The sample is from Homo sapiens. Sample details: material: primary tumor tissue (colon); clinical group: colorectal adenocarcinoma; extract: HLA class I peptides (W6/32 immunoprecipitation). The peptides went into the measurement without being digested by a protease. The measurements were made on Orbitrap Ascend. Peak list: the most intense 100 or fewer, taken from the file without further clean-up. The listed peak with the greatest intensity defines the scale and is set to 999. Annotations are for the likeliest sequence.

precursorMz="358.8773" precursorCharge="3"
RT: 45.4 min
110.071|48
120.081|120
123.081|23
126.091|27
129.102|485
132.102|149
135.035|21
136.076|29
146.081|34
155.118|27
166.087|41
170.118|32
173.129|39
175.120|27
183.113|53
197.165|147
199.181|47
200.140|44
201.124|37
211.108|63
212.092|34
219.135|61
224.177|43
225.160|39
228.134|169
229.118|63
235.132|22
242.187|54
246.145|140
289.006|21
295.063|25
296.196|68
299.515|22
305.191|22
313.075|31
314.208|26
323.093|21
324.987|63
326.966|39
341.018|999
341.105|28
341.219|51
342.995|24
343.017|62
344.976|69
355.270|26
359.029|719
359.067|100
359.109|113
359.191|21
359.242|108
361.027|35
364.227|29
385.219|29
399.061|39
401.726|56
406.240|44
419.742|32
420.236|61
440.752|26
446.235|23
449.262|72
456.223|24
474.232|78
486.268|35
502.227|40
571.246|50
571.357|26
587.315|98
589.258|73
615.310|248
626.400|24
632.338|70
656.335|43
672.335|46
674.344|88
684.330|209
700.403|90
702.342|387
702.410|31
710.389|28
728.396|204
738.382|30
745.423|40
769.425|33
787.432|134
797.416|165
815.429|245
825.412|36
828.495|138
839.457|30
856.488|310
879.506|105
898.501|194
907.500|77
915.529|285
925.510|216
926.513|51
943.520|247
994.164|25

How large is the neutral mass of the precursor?
The m/z less the proton mass (1.00728), all multiplied by 3, is 1073.610 Da.

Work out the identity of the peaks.
y1 +L	132.10
y2 +S	219.14
b2 +KL	242.19
b3 +I	355.27
b5 +DR	626.40
b6(2+) +T	364.23
b7 +E	856.49
b8 +S	943.52
y2-H2O	201.12
y5-H2O	587.32
y6-H2O	702.34
y7-H2O	815.43
b2-H2O	224.18
b2-NH3	225.16
b5-NH3(2+)	305.19
b7-NH3	839.46
b7-H2O(2+)	419.74
b7-NH3(2+)	420.24
b8-H2O	925.51
a7	828.50
a8	915.53
internal-IDR	385.22
internal-RTES	474.23
internal-IDRT	486.27
internal-DRTE	502.23
b8-H2O isotope	926.51

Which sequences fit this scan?
KLIDRTESL
Chance of being right: 99%

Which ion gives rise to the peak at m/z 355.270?
The peak at m/z 355.270 is the ion b3, which here means the first 3 residues (KLI), charge 1+.